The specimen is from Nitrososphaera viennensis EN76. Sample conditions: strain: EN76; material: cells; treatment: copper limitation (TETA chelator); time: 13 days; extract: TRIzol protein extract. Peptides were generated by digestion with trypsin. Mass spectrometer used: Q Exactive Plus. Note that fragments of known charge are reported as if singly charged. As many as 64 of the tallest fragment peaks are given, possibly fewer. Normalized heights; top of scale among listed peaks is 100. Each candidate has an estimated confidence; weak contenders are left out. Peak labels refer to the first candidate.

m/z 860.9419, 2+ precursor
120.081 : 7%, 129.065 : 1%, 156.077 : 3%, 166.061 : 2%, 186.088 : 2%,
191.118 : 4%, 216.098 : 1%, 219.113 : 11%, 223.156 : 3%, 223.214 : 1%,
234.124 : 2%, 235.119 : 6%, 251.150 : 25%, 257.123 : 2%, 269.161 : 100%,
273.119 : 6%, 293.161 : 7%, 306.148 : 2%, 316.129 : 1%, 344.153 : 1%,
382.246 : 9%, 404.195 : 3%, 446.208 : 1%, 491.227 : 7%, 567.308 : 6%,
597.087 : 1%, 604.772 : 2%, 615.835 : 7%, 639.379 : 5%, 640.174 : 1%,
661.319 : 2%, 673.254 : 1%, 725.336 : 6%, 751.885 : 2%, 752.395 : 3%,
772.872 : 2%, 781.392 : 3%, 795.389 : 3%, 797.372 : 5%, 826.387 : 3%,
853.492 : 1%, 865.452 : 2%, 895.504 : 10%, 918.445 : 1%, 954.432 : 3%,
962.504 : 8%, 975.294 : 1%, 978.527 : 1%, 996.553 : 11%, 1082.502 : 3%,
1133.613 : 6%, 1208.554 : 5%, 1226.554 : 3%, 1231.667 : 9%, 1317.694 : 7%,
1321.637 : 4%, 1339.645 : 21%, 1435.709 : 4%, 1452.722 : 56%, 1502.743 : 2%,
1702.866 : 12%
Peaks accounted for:
y2 269.161
y3 382.246
y6 639.379
y9 895.504
y10 996.553
y11 1133.613
y11++ 567.308
y12++ 615.835
y13 1317.694
y15++ 751.885
b2 219.113
b4 404.195
b5 491.227
b7 725.336
b8 826.387
b10 954.432
b11 1082.502
b13 1226.554
b14 1339.645
b15 1452.722
b16++ 795.389
y2-H2O 251.150
y10-H2O 978.527
b13-H2O 1208.554
b13-H2O++ 604.772
b14-H2O 1321.637
b14-H2O++ 661.319
b15-NH3 1435.709
a2 191.118
int(AG) 129.065
int(GQ) 186.088
int(QS) 216.098
int(PH) 235.119
int(AGQ) 257.123
int(GQS) 273.119
imm(F) 120.081
Proposed peptide: FAGQSPHTGAQGSLIHL
Estimated confidence: confident
Modified residues: none
Chemical formula: C76H117N23O23
Calculated mass: 1719.8693 Da
Matched intensity: 82%
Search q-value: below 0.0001
Protein match: Ferritin, Dps family protein (dps3, A0A060HM71)
Species: Nitrososphaera viennensis
Neutral mass: 1719.869 Da
Residues the ladder does not order: F1-A2, G3-Q4, G9-A10, G12-S13